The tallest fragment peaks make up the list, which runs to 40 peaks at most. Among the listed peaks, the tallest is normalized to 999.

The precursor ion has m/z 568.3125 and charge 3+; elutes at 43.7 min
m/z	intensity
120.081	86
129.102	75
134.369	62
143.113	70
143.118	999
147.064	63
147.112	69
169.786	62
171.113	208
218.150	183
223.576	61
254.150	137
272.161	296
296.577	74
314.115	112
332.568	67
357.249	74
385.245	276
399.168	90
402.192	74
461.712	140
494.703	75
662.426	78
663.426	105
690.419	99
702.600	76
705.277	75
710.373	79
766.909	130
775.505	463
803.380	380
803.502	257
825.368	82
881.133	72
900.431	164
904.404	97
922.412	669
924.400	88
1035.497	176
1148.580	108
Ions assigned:
y1 +K 147.112
y2 +A 218.150
y7 825.368
y8 +P 922.412
y8++ 461.712
y9 +L 1035.497
y10 +L 1148.580
y13++ +SAL 710.373
y14++ +I 766.909
b2 +GI 171.113
y1-H2O 129.102
y8-H2O 904.404
a2 143.118
int ISA-H2O 254.150
int ISA 272.161
int IISA 385.245
Interpretation: GIISALLLPPETEEAK + a sodium ion in place of a proton (+21.982 Da) (site open)
Match confidence: good, 90%
Measured neutral mass: 1701.916 Da

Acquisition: The peptides result from digestion with trypsin. MS used: Q Exactive.